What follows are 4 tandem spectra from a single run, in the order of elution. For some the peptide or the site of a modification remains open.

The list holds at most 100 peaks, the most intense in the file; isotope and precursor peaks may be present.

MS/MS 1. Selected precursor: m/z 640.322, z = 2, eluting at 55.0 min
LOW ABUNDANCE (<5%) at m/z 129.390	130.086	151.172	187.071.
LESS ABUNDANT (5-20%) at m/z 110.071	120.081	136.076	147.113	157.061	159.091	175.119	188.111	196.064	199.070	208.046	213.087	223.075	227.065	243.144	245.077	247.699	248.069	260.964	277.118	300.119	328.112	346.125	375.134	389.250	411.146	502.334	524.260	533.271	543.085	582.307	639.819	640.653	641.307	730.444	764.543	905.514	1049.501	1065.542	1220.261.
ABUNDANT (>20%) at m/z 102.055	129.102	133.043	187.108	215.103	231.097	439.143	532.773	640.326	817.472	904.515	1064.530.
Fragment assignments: y_1 +K = 147.113, y_3 +NK = 389.250, y_4 +L = 502.334, y_6 +LD = 730.444, y_7 +S = 817.472, y_8 +S = 904.515, y_9 +C[Carbamidomethyl] = 1064.530, y_9(2+) = 532.773, y_10(2+) +V = 582.307, b_2 +DV = 215.103, b_3 +C[Carbamidomethyl] = 375.134, y_1-H2O = 129.102, y_1-NH3 = 130.086, y_9-NH3(2+) = 524.260, a_2 = 187.108, p(2+) = 639.819, internal-NK = 243.144, internal-C[Carbamidomethyl]S = 248.069, imm. C(cam) = 133.043, a_2 iso1 = 188.111, y_9(2+) iso1 = 533.271, p(2+) iso1 = 640.326, y_8 iso1 = 905.514, y_9 iso1 = 1065.542
Sequence: DVC[Carbamidomethyl]SSLDLNKK via the M+1 peak
Probability correct: 99%
Also possible: none in contention
Backbone bonds with an ion: 8 of 10
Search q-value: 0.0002
Species: Mus musculus
Neutral mass: 1278.629 Da (M+1 peak)

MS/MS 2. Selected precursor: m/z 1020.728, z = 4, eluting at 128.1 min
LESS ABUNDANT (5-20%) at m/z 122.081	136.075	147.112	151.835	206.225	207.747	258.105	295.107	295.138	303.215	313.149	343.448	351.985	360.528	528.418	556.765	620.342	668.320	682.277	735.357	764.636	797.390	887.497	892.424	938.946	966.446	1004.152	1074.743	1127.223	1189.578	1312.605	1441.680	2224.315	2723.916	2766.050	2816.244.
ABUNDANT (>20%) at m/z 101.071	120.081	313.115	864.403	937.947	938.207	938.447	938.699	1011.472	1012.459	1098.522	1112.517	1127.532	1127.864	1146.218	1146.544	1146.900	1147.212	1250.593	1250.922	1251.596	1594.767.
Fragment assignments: y_2 +KR = 303.215, y_5 +TSE = 620.342, y_6 +D = 735.357, y_7 +E = 864.403, y_8 +F = 1011.472, y_9 +T = 1112.517, y_9(2+) = 556.765, y_12 +ESL = 1441.680, y_25(3+) = 966.446, y_26(3+) +L = 1004.152, y_29(3+) +PSW = 1127.532, y_33(3+) = 1250.593, b_12 = 1312.605, b_3-H2O = 313.115, b_7-H2O = 682.277, internal-PSQ-H2O = 295.138, internal-PSQ = 313.149, imm. Q = 101.071, imm. F = 120.081, y_29(3+) iso1 = 1127.864, y_33(3+) iso1 = 1250.922
Sequence: ESNPSQGPSWLEEN[Deamidated]SRDQELAAVLESLTFEDTSEKR
Probability correct: 30%
Also possible: ESNPSQGPSWLEENSRDQELAAVLESLTFEDTSEKR via the M+1 peak - 20%; ESNPSQGPSWLEENSRDQ[Deamidated]ELAAVLESLTFEDTSEKR - 20%
Neutral mass: 4078.883 Da

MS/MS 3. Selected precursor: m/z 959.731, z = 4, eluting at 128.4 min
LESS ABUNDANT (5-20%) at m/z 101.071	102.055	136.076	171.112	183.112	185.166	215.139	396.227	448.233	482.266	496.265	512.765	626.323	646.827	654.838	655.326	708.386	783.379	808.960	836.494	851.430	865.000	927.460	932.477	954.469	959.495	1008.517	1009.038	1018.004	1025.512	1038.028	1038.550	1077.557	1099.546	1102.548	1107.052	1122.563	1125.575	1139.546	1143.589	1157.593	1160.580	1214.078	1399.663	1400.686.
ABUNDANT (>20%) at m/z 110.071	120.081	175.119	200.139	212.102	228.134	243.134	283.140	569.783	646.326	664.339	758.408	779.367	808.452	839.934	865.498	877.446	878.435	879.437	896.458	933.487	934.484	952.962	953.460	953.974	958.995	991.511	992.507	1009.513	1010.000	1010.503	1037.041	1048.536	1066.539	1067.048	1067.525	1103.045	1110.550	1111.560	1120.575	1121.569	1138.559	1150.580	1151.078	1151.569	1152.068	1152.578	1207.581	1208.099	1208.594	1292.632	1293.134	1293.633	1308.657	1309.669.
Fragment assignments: y_1 +R = 175.119, y_3 +C[Carbamidomethyl]I = 448.233, y_5 +FI = 708.386, y_6 +K = 836.494, y_8 +SD = 1038.550, y_11 +TME = 1399.663, y_16(2+) = 952.962, y_17(2+) +I = 1009.513, y_18(2+) +N = 1066.539, y_20(2+) +PA = 1150.580, y_21(2+) +N[Deamidated] = 1208.099, b_5 = 655.326, b_6 +Q = 783.379, b_7 +L = 896.458, b_8(2+) +Q = 512.765, b_9 +N = 1138.559, b_9(2+) = 569.783, b_10(2+) +L = 626.323, b_11 +G = 1308.657, b_11(2+) = 654.838, y_7-H2O = 933.487, y_7-NH3 = 934.484, b_7-H2O = 878.435, b_9-H2O = 1120.575, b_11-NH3(2+) = 646.326, b_20-H2O(2+) = 1103.045, internal-LG = 171.112, internal-NL-CO = 200.139, internal-TL = 215.139, internal-NL = 228.134, internal-PAN = 283.140, internal-PANI = 396.227, imm. Q = 101.071, imm. E = 102.055, imm. H = 110.071, imm. F = 120.081, b_11-NH3(2+) iso1 = 646.827, b_7-H2O iso1 = 879.437, y_16(2+) iso1 = 953.460, y_18(2+) iso1 = 1067.048, b_9-H2O iso1 = 1121.569, b_9-H2O iso2 = 1122.563, y_20(2+) iso1 = 1151.078, y_21(2+) iso1 = 1208.594, b_11 iso1 = 1309.669
Sequence: FQEHLQLQNLGIN[Deamidated]PANIGFSTLTMESDKFIC[Carbamidomethyl]IR
Probability correct: 80%
Also possible: FQEHLQLQNLGINPANIGFSTLTMESDKFIC[Carbamidomethyl]IR via the M+1 peak - 15%
Neutral mass: 3834.895 Da

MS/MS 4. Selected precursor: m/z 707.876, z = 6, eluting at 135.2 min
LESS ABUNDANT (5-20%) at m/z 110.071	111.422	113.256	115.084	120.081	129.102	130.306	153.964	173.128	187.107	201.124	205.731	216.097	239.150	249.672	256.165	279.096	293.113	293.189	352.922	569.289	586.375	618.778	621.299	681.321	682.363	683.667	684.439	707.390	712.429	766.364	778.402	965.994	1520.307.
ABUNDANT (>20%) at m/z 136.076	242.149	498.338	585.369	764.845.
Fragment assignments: y_4 = 498.338, y_4(2+) = 249.672, y_5 +S = 585.369, y_5(2+) = 293.189, y_6 +V = 684.439, b_2-H2O = 239.150, b_17-H2O(2+) = 965.994, internal-IS-CO = 173.128, internal-VS = 187.107, internal-IS = 201.124, internal-YD = 279.096, imm. H = 110.071, imm. F = 120.081, imm. Y = 136.076, y_5 iso1 = 586.375
Sequence: QKPEN[Deamidated]LGEKPFLHLC[Carbamidomethyl]GVPDLIGLLHGISESYDVSPLLR
Probability correct: 40%
Also possible: QKPENLGEKPFLHLC[Carbamidomethyl]GVPDLIGLLHGISESYDVSPLLR via the M+1 peak - 15%
Neutral mass: 4241.212 Da

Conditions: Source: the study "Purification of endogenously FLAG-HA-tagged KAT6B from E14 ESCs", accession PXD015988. The sample is from Mus musculus. Sample conditions: strain: E14 embryonic stem cells; material: nuclear extract; genotype: endogenous N-terminal FLAG-HA-tagged Kat6b; treatment: FLAG affinity purification, bait KAT6B; extract: anti-FLAG pull-down eluate, in-gel trypsin digest. The peptides come from proteins digested with trypsin. Note that the data were acquired on Orbitrap Fusion Lumos with HCD fragmentation.